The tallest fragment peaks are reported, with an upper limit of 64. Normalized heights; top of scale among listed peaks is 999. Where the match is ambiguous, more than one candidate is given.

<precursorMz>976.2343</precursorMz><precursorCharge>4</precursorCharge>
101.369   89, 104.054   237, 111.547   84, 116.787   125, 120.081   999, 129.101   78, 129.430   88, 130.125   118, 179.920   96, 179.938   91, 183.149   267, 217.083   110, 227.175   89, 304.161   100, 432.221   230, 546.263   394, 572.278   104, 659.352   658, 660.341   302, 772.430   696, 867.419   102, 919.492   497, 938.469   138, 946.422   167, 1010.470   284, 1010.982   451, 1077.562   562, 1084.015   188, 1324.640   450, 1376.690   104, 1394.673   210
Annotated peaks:
m/z 304.161: y2 +ER
m/z 432.221: y4 +GA
m/z 546.263: y5 +N
m/z 659.352: y6 +I
m/z 772.430: y7 +I
m/z 919.492: y8 +F
m/z 1077.562: y10 +GT
m/z 1394.673: y13 +TDT
m/z 227.175: b2 +LI
m/z 1010.470: b18²⁺
m/z 1084.015: b19²⁺ +F
m/z 1376.690: y13-H2O
m/z 217.083: int(TD)
m/z 104.054: imm. M
m/z 120.081: imm. F
Leading candidate: LINKETGEVKDQDVFMGDFPIMTDTGTFIINGAER
Posterior probability: 0.90
Formula: C171H269N43O57S2
Bonds covered: 11 of 34
From protein: DNA-directed RNA polymerase subunit beta (rpoB, P37870)
Position in protein: 98-132

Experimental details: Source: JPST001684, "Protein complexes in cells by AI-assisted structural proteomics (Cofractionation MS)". Origin (species): Bacillus subtilis subsp. subtilis str. 168. Recorded for this sample: strain: 168. Digested with trypsin. The instrument used was Q Exactive.